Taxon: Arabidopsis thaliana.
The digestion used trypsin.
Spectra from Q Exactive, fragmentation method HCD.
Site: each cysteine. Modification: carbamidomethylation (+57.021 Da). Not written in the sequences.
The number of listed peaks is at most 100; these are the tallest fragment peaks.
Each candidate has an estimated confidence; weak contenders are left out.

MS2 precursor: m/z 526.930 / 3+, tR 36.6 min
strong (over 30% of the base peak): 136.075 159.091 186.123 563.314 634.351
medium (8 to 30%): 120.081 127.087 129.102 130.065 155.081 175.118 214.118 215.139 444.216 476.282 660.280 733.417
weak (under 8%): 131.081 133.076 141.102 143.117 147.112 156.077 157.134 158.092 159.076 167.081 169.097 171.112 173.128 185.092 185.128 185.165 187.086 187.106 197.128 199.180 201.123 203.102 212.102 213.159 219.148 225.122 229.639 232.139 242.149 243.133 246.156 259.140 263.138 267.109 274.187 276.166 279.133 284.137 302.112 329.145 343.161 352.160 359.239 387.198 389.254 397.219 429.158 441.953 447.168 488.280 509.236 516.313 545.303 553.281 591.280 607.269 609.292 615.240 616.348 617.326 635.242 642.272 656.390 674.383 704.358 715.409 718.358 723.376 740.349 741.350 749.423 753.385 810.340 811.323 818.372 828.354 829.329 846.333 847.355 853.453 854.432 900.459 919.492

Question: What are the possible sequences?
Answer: NVETTDWVASSLTR
Posterior probability: 0.99
Other candidates: n/a

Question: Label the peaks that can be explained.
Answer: 131.081 int. AS-CO, 143.117 int. VA-CO, 158.092 y1-NH3, 159.076 int. AS, 159.091 imm. W, 171.112 int. VA, 173.128 int. SL-CO, 175.118 y1, 185.092 int. TT-H2O, 186.123 a2, 197.128 int. LT-H2O, 201.123 int. SL, 203.102 int. TT, 214.118 b2, 215.139 int. LT, 229.639 y4-H2O++, 259.140 y2-NH3, 276.166 y2, 302.112 int. DW, 343.161 b3, 389.254 y3, 476.282 y4, 545.303 y5-H2O, 563.314 y5, 617.326 y6-NH3, 634.351 y6, 642.272 b6-H2O, 660.280 b6, 715.409 y7-H2O, 733.417 y7, 828.354 b7-H2O, 829.329 b7-NH3, 919.492 y8